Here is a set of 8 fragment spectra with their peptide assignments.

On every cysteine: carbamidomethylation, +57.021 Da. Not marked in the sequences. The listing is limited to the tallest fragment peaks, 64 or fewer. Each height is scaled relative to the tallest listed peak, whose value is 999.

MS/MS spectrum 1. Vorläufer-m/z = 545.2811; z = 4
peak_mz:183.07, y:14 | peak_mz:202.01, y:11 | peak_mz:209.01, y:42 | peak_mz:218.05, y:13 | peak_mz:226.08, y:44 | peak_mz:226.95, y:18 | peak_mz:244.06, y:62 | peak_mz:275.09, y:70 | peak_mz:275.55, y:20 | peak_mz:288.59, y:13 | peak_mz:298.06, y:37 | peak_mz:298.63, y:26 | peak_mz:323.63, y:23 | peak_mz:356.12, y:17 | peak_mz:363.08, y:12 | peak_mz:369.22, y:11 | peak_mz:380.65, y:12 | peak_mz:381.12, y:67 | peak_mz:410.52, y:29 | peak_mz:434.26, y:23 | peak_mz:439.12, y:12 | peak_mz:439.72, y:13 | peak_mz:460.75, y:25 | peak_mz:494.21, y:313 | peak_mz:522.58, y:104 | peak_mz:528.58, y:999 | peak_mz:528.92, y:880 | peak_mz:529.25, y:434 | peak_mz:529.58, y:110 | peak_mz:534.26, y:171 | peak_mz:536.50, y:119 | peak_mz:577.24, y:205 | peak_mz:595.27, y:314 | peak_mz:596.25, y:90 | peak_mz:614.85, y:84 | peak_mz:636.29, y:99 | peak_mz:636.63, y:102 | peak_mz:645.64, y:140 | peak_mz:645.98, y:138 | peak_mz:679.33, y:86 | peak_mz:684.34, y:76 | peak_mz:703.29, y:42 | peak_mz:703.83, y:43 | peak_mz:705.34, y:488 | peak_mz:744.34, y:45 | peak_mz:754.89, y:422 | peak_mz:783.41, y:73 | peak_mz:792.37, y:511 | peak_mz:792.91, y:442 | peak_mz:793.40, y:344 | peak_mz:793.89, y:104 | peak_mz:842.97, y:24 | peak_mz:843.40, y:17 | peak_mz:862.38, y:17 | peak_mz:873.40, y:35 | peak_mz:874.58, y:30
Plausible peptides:
  HAGDLTPEEAHQLLREHPK, probable
Calculated monoisotopic mass: 2177.0978 Da
Matched intensity: 39%
Protein match: Sulfurtransferase (BAE27_04055, A0A1E7YTZ9)
Precursor neutral mass: 2177.095 Da
Interpreted peaks: y(2) (244.06) | y(10)(2+) (614.85) | y(11)(2+) (679.33) | y(13)(2+) (792.37) | y(13)(3+) (528.58) | y(14)(2+) (842.97) | b(2) (209.01) | b(5) (494.21) | b(6) (595.27) | b(6)(2+) (298.06) | b(17)(3+) (645.64) | y(2)-H2O (226.08) | y(13)-H2O(2+) (783.41) | b(6)-H2O (577.24) | b(6) 13C (596.25)

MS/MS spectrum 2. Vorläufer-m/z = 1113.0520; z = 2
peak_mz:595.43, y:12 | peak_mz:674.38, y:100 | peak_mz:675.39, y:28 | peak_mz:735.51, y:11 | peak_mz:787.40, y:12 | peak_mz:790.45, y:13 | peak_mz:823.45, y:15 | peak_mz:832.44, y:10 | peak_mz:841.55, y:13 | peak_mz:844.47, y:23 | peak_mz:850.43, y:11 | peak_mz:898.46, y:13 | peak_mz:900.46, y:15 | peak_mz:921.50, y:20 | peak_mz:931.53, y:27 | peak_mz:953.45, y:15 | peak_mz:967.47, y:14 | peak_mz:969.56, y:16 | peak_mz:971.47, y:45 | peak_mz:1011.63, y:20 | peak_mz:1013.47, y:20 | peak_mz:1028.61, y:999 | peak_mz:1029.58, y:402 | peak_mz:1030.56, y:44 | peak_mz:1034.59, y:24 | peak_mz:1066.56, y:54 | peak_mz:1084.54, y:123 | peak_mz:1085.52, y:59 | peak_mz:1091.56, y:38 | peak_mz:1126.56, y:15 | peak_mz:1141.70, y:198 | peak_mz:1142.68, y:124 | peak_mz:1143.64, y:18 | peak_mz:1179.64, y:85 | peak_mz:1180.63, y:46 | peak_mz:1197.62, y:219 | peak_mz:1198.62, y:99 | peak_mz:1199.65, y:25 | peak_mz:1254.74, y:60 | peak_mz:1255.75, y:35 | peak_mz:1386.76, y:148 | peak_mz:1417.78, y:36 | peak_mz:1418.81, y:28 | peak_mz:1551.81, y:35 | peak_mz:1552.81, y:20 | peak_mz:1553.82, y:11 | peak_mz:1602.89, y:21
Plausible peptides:
  YLADDTEYLLPSGLPTATER, probable
Calculated monoisotopic mass: 2224.0899 Da
Matched intensity: 82%
Precursor neutral mass: 2224.089 Da
Interpreted peaks: y(6) (674.38) | y(8) (844.47) | y(9) (931.53) | y(10) (1028.61) | y(11) (1141.70) | y(12) (1254.74) | y(13) (1417.78) | b(8) (971.47) | b(9) (1084.54) | b(10) (1197.62) | b(14) (1551.81) | b(8)-H2O (953.45) | b(9)-H2O (1066.56) | b(10)-H2O (1179.64) | y(6) 13C (675.39) | y(10) 13C (1029.58) | b(9) 13C (1085.52) | y(11) 13C (1142.68) | b(10) 13C (1198.62) | y(12) 13C (1255.75) | y(13) 13C (1418.81) | b(14) 13C (1552.81)

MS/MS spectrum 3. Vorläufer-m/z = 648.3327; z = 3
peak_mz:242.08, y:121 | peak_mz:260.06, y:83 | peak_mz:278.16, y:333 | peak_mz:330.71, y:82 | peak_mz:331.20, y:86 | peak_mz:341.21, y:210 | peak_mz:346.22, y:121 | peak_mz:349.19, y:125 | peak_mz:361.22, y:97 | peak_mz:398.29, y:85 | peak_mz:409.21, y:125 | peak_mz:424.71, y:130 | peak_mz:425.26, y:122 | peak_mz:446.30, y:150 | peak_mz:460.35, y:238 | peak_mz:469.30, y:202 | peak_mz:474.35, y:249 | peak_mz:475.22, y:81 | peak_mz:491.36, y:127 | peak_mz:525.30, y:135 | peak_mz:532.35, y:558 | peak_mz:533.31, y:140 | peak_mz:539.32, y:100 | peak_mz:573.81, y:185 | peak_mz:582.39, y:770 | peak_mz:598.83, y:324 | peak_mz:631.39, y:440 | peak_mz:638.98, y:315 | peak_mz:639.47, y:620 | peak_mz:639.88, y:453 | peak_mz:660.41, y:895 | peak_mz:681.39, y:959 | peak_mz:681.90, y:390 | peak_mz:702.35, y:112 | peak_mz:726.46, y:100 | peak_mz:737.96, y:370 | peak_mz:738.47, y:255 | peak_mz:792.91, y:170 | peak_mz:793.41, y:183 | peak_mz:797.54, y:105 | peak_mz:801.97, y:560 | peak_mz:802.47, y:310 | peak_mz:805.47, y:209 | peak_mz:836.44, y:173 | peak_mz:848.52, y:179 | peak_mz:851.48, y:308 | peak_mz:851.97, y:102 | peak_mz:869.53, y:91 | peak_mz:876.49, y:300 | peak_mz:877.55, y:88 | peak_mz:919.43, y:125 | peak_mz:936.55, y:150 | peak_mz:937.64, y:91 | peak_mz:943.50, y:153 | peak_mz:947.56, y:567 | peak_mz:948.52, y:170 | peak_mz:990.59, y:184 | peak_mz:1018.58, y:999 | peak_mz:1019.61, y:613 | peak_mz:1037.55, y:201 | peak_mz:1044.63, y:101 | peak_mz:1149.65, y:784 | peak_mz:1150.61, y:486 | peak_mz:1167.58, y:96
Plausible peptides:
  GALVGALGSAGTDNVQGEAQK, secure
Calculated monoisotopic mass: 1941.9756 Da
Matched intensity: 38%
Protein match: Fructose-1,6-bisphosphatase class 1 (fbp, A0A1E7YKW4)
Precursor neutral mass: 1941.976 Da
Interpreted peaks: y(3) (346.22) | y(5) (532.35) | y(6) (660.41) | y(6)(2+) (330.71) | y(11)(2+) (573.81) | y(14)(2+) (681.39) | y(15)(2+) (737.96) | y(17)(2+) (801.97) | y(18)(2+) (851.48) | y(20)(2+) (943.50) | b(3) (242.08) | b(4) (341.21) | b(5) (398.29) | b(6) (469.30) | b(7) (582.39) | b(8) (639.47) | b(9) (726.46) | b(10) (797.54) | y(5) 13C (533.31)

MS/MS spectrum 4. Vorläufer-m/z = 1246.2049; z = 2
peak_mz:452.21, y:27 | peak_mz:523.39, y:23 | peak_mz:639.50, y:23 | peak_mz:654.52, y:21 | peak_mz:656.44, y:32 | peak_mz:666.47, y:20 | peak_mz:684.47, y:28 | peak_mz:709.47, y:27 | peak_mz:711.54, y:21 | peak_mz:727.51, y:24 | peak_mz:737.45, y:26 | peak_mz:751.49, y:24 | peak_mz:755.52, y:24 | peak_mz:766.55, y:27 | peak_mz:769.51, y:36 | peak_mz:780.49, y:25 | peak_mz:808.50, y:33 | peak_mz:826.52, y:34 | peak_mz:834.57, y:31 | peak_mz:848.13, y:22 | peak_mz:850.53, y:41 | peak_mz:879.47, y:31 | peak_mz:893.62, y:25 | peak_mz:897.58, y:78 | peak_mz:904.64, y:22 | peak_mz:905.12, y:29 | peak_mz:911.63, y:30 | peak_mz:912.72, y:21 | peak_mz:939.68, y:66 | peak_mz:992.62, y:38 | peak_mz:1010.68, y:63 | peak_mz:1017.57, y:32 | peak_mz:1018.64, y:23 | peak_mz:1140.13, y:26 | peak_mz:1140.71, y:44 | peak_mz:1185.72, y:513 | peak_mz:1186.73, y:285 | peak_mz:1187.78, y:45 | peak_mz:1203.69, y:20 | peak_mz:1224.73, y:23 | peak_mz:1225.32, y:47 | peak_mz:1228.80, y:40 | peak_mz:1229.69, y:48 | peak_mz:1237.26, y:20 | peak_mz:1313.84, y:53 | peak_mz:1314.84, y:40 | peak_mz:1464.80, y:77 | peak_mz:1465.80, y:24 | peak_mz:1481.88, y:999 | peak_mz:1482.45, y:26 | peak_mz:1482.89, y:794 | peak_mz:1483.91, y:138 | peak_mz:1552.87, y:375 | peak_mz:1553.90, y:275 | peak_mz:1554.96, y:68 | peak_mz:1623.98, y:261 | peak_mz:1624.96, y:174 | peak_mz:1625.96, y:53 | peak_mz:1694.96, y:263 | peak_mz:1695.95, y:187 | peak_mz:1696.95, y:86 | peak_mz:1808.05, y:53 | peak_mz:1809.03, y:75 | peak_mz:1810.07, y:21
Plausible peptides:
  VLGETALLAAAPAKPAGTLGTLWNR, probable
Calculated monoisotopic mass: 2490.3958 Da
Matched intensity: 66%
Protein match: serine-type D-Ala-D-Ala carboxypeptidase (BAE27_11605, A0A1E7YKR7)
Precursor neutral mass: 2490.395 Da
Interpreted peaks: y(9) (1017.57) | y(11) (1185.72) | y(12) (1313.84) | y(14) (1481.88) | y(15) (1552.87) | y(16) (1623.98) | y(17) (1694.96) | y(17)(2+) (848.13) | y(18) (1808.05) | y(18)(2+) (904.64) | b(7) (684.47) | b(10) (939.68) | b(11) (1010.68) | y(14)-NH3 (1464.80) | b(7)-H2O (666.47) | b(8)-NH3 (780.49) | b(9)-H2O (850.53) | b(11)-H2O (992.62) | a(7) (656.44) | a(8) (769.51) | a(10) (911.63) | y(9) 13C (1018.64) | y(11) 13C (1186.73) | y(12) 13C (1314.84) | y(14)-NH3 13C (1465.80) | y(15) 13C (1553.90) | y(16) 13C (1624.96) | y(17) 13C (1695.95)

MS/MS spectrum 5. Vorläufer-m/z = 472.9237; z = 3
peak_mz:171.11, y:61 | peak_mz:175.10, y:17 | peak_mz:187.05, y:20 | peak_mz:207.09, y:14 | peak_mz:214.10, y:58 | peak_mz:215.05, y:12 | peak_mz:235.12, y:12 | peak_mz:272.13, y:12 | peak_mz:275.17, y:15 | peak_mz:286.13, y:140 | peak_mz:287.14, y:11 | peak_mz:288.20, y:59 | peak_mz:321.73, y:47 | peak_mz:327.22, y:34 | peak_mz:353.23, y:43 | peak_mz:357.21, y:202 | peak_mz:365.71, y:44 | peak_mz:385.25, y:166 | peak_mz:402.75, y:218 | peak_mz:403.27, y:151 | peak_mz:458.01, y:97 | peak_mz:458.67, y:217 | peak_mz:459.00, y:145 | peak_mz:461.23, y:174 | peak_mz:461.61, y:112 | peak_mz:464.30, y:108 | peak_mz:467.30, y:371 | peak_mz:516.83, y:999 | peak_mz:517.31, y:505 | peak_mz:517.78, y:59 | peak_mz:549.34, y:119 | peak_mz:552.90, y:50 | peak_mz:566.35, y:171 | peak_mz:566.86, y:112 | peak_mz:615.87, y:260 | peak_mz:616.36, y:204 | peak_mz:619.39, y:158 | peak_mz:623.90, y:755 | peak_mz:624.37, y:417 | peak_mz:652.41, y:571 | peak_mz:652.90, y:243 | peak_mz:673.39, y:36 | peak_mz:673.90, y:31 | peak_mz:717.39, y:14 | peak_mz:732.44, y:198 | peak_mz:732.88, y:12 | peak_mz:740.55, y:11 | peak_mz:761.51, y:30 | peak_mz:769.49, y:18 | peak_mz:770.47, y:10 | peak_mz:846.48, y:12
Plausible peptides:
  LGDVVEVRPGYGR, secure
Calculated monoisotopic mass: 1415.7521 Da
Matched intensity: 44%
Protein match: Large ribosomal subunit protein bL9 (rplI, A0A1E7YY28)
Precursor neutral mass: 1415.749 Da
Interpreted peaks: y(5) (549.34) | y(6)(2+) (353.23) | y(7)(2+) (402.75) | y(9)(2+) (516.83) | y(10)(2+) (566.35) | y(11)(2+) (623.90) | y(12)(2+) (652.41) | b(2) (171.11) | b(3) (286.13) | b(4) (385.25) | y(2)-H2O (214.10)

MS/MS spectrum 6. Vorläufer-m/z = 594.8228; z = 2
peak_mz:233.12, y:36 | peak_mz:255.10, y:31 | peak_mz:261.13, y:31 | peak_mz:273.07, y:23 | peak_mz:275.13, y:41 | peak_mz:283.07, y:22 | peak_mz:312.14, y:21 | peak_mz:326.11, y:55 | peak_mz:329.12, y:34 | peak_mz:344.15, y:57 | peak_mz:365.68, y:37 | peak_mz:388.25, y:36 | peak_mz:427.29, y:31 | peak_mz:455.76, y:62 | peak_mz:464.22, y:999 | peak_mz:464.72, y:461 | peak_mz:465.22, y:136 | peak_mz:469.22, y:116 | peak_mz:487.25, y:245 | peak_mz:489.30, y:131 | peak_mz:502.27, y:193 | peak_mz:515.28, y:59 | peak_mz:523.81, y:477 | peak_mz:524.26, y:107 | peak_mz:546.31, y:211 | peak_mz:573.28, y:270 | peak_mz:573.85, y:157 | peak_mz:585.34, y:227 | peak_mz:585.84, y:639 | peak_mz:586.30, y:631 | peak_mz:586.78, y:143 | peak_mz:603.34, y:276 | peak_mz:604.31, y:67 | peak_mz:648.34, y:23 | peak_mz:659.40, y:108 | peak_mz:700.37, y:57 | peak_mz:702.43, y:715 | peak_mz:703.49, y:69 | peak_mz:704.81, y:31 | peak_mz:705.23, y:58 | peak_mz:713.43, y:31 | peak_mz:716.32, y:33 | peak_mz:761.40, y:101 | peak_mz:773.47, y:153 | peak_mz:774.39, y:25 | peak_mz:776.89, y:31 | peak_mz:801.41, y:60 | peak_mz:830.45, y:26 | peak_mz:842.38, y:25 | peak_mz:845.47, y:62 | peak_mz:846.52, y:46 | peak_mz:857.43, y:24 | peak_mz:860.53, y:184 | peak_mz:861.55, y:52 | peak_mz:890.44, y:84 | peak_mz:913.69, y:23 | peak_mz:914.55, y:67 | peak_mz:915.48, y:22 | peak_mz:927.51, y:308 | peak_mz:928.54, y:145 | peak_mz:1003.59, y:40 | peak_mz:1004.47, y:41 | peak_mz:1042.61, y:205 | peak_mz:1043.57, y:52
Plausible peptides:
  AAWSAVNTLQK, secure
Calculated monoisotopic mass: 1187.6299 Da
Matched intensity: 44%
Protein match: SoxAX cytochrome complex subunit A (soxAZ, A0A088STQ1)
Precursor neutral mass: 1187.631 Da
Interpreted peaks: y(2) (275.13) | y(4) (489.30) | y(5) (603.34) | y(6) (702.43) | y(7) (773.47) | y(8) (860.53) | y(9)(2+) (523.81) | b(3) (329.12) | b(5) (487.25) | b(7) (700.37) | b(8) (801.41) | b(9) (914.55) | b(10) (1042.61) | y(5)-H2O (585.34) | b(5)-H2O (469.22) | p-H2O(2+) (585.84) | y(5) 13C (604.31) | y(6) 13C (703.49) | y(7) 13C (774.39) | y(8) 13C (861.55) | b(9) 13C (915.48) | b(10) 13C (1043.57)

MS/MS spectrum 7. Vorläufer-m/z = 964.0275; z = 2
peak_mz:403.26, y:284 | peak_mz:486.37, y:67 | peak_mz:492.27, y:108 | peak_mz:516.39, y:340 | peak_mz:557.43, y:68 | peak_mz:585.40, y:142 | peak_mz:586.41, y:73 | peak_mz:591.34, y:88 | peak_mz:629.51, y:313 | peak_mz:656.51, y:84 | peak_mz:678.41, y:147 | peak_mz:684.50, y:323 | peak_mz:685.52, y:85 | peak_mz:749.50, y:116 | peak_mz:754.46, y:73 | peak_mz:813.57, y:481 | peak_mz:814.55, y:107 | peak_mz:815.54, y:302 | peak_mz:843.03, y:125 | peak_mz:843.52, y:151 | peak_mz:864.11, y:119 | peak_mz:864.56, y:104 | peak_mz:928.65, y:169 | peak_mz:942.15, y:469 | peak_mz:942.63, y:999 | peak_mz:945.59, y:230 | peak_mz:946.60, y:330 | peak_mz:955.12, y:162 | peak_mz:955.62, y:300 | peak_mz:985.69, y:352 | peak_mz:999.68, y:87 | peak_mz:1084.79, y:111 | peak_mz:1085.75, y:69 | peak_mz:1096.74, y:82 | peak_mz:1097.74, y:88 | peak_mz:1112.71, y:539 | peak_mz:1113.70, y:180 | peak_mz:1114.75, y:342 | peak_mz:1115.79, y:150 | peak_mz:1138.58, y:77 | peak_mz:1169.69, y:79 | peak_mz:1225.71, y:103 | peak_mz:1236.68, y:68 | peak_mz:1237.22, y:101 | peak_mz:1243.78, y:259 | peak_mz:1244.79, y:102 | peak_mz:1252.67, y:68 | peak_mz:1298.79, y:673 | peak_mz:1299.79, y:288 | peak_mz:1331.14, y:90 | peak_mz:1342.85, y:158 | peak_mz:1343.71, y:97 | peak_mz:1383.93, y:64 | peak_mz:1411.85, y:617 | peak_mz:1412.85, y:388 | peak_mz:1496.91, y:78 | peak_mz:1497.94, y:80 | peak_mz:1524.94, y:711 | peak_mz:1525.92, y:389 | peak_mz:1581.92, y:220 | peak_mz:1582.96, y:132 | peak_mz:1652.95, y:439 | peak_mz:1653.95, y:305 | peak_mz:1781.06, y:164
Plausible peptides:
  TVREVVEEGLGEILGAQK, secure
Calculated monoisotopic mass: 1926.0422 Da
Matched intensity: 79%
Protein match: Energy-dependent translational throttle protein EttA (ettA, A0A1E7YKM1)
Precursor neutral mass: 1926.040 Da
Interpreted peaks: y(4) (403.26) | y(5) (516.39) | y(6) (629.51) | y(8) (815.54) | y(9) (928.65) | y(10) (985.69) | y(11) (1114.75) | y(12) (1243.78) | y(13) (1342.85) | y(16)(2+) (864.11) | b(4) (486.37) | b(5) (585.40) | b(6) (684.50) | b(7) (813.57) | b(8) (942.63) | b(9) (999.68) | b(10) (1112.71) | b(11) (1169.69) | b(12) (1298.79) | b(13) (1411.85) | b(14) (1524.94) | b(15) (1581.92) | b(16) (1652.95) | b(17) (1781.06) | y(11)-H2O (1096.74) | y(11)-NH3 (1097.74) | y(12)-H2O (1225.71) | a(5) (557.43) | a(6) (656.51) | a(13) (1383.93) | a(14) (1496.91) | p-H2O(2+) (955.12) | b(5) 13C (586.41) | b(6) 13C (685.52) | b(7) 13C (814.55) | b(10) 13C (1113.70) | y(11) 13C (1115.79) | y(12) 13C (1244.79) | b(12) 13C (1299.79) | y(13) 13C (1343.71) | b(13) 13C (1412.85) | b(14) 13C (1525.92) | b(15) 13C (1582.96) | b(16) 13C (1653.95)

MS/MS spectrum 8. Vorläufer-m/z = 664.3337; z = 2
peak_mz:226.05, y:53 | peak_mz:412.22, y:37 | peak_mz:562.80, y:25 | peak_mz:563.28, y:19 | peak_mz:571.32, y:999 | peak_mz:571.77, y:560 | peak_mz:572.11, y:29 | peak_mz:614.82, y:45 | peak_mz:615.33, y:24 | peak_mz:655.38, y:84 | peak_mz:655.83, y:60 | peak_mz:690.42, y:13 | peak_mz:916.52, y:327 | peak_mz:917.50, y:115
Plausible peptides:
  VSPQPEGTNAATR, probable
Calculated monoisotopic mass: 1326.6528 Da
Matched intensity: 69%
Protein match: OmpA-like domain-containing protein (BAE27_07260, A0A1E7YMX5)
Precursor neutral mass: 1326.653 Da
Interpreted peaks: y(7) (690.42) | y(9) (916.52) | y(11)(2+) (571.32) | y(12)(2+) (614.82) | b(4) (412.22) | y(6)-H2O (615.33) | p-H2O(2+) (655.38) | y(9) 13C (917.50)

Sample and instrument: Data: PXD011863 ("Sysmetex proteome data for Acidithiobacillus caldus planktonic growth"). The sample was prepared from Acidithiobacillus caldus. Proteolytic enzyme: trypsin. Which instrument? LTQ Orbitrap Elite. Fragment tolerance: 0.5 m/z.